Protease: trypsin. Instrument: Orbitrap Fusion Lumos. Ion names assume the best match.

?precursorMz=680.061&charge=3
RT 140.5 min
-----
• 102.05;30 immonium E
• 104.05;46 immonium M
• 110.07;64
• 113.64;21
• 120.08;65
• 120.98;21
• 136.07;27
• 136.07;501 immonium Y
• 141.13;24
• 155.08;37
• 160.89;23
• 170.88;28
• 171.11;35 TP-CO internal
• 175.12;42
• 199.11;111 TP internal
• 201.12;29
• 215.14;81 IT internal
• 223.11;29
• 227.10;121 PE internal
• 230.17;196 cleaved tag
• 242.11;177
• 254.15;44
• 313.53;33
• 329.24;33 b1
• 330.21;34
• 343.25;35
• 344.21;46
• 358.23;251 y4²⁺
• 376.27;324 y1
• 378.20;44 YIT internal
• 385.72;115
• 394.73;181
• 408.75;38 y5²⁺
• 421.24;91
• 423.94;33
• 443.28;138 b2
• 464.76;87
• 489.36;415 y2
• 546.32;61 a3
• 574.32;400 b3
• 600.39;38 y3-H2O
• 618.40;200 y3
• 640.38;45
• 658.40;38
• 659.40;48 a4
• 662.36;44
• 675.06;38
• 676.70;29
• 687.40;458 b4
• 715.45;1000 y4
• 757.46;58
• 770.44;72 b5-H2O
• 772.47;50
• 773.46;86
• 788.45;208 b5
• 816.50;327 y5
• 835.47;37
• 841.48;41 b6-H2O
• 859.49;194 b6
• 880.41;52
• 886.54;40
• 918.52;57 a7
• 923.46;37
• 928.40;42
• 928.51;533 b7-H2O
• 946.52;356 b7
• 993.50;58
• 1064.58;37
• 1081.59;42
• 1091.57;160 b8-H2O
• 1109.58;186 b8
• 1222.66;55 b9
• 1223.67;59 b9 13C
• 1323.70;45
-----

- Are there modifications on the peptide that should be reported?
  Yes. Modification entry: a TMT 6/10/11-plex tag on the N-terminus and a TMT 6/10/11-plex tag on K14.

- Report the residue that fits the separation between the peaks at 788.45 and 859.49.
  A residue mass of 71.04, that of alanine (A), matches the observed gap of 71.04.

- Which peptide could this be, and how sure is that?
  #1 [TMT6plex]-VNMITASYITPELK[TMT6plex]: high, 99%

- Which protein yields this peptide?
  Saccharopine dehydrogenase (NAD(+), L-glutamate-forming) (AASS, A0ABI7W0N0), residues 644 to 657.

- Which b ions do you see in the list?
  b1, b2, b3, b4, b5, b6, b7, b8 and b9.

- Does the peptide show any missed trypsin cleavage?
  No missed cleavages.